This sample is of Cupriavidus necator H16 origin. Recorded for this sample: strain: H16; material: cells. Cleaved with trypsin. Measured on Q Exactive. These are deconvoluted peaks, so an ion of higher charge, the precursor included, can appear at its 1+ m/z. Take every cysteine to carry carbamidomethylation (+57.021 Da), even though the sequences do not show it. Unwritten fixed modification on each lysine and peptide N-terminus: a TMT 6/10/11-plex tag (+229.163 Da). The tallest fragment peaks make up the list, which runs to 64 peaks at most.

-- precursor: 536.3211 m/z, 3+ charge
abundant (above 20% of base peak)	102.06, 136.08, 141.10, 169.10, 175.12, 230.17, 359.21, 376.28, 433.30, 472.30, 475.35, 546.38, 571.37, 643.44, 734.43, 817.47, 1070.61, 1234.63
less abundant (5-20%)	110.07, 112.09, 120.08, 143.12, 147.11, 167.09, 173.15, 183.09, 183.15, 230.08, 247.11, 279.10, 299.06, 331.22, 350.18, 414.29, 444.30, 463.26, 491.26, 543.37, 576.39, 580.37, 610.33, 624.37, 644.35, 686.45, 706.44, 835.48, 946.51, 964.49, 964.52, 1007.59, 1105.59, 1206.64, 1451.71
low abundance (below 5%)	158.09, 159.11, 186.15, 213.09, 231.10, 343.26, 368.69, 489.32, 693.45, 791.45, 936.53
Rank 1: EIVYTEPAVK
Chance of being right: 99%
Formula: C69[13C]8H125N13[15N]2O21; Intensity explained: 72%; From protein: Elongation factor P (efp, Q0K8N9); Taxon: Cupriavidus necator; Observed mass: 1605.941 Da
Ion assignments: imm. E (102.06), imm. Y (136.08), int(PA-CO) (141.10), int(PA) (169.10), int(TE-H2O) (213.09), cleaved tag (230.17), int(TE) (231.10), a1 (331.22), b1 (359.21), y1 (376.28), a2 (444.30), b2 (472.30), y2 (475.35), a3 (543.37), y3 (546.38), b3 (571.37), y4 (643.44), a4 (706.44), b4 (734.43), b5-H2O (817.47), b5 (835.48), a6 (936.53), b6-H2O (946.51), b6 (964.52)